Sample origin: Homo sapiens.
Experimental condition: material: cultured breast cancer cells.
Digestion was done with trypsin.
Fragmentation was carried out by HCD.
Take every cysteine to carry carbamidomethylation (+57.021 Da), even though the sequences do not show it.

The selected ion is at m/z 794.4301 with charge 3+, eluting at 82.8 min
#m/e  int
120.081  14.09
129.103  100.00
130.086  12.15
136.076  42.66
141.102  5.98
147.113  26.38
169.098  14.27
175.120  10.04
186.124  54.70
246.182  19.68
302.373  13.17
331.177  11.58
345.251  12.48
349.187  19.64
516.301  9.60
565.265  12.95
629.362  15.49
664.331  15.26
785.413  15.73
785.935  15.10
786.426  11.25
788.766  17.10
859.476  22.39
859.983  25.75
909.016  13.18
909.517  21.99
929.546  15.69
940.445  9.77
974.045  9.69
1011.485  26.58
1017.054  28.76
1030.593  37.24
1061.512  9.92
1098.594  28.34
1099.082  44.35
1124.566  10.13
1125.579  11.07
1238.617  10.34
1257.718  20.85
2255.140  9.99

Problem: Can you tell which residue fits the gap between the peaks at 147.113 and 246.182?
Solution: Subtraction gives 99.069, which matches the residue mass of valine (V) (99.068).

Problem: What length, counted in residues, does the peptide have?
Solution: 21 residues.

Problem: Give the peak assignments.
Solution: 147.11 [y1]; 246.18 [y2]; 345.25 [y3]; 929.55 [y8]; 1030.59 [y9]; 1257.72 [y11]; 629.36 [y11^2+]; 785.94 [y14^2+]; 859.48 [y15^2+]; 909.02 [y16^2+]; 1017.05 [y18^2+]; 1098.59 [y19^2+]; 186.12 [b2]; 349.19 [b3]; 565.27 [b5]; 664.33 [b6]; 940.45 [b8]; 1011.49 [b9]; 1124.57 [b10]; 1238.62 [b11]; 129.10 [y1-18]; 130.09 [y1-17]; 169.10 [b2-17]; 331.18 [b3-18]; 788.77 [precursor-17^3+]; 120.08 [imm(F)]; 136.08 [imm(Y)]; 859.98 [y15^2+ M+1]; 909.52 [y16^2+ M+1]; 1125.58 [b10 M+1]

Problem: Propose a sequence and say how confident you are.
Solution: GKYSEVFEAINITNNEKVVVK
Assignment confidence: confident, 99%
Could also be: none